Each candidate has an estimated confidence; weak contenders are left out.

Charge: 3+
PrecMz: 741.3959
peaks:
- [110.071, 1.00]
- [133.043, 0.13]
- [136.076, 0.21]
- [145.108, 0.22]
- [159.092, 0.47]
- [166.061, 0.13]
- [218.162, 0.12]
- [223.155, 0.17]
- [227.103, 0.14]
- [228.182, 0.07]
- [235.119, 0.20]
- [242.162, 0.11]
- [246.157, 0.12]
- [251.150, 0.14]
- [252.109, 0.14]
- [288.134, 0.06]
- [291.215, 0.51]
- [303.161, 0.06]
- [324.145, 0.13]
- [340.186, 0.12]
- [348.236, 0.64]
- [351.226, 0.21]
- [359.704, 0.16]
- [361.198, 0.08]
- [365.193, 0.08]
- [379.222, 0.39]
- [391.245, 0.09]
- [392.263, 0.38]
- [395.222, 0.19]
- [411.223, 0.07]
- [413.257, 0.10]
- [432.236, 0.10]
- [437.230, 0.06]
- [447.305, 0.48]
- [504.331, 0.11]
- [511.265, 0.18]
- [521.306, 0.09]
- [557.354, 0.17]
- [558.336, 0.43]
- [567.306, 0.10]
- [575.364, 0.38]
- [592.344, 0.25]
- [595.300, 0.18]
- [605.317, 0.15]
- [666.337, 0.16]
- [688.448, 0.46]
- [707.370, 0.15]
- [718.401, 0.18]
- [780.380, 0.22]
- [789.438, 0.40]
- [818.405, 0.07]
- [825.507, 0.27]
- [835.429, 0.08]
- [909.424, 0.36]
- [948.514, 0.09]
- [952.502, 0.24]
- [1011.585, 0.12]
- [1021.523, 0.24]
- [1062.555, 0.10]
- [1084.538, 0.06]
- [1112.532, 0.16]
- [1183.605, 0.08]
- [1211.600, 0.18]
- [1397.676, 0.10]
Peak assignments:
y1 +K(+144.10): 291.215
y2 +G: 348.236
y3 +V: 447.305
y4 +Q: 575.364
y5 +I: 688.448
y6 +H: 825.507
y6^2+: 413.257
y7 +W: 1011.585
b1 +(+144.10)-P: 242.162
b2 +H: 379.222
b4 +PE: 605.317
b4^2+: 303.161
b5 +L: 718.401
b5^2+: 359.704
b6 +A: 789.438
b6^2+: 395.222
b7 +Y: 952.502
b8 +C(+57.02): 1112.532
b9 +V: 1211.600
b10 +W: 1397.676
y4-H2O: 557.354
y4-NH3: 558.336
a2: 351.226
a8: 1084.538
a9: 1183.605
internal HI-CO: 223.155
internal PE: 227.103
internal HP: 235.119
internal HI: 251.150
internal WH: 324.145
internal PEL: 340.186
internal PELA: 411.223
internal WHI: 437.230
H immonium: 110.071
C(cam) immonium: 133.043
Y immonium: 136.076
W immonium: 159.092
cleaved tag: 145.108
Candidates:
#1 (+144.10)-PHPELAYC(+57.02)VWHIQVGK(+144.10) | 99%
Calculated monoisotopic mass: 2221.1710 Da; Mass error: -2.3 ppm; Share of listed intensity explained: 71%; Bond coverage: 14 of 15; Source protein: CUB and zona pellucida-like domain-containing protein 1 (Cuzd1, P70412)

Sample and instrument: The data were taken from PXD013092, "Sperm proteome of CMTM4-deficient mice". organism=Mus musculus. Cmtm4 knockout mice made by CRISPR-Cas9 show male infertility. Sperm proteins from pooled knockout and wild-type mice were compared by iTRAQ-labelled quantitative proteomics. Recorded for this sample: material: sperm; itraq mix: Cmtm4 knockout and wild type. Enzyme used for proteolysis: trypsin. Data were collected on Q Exactive.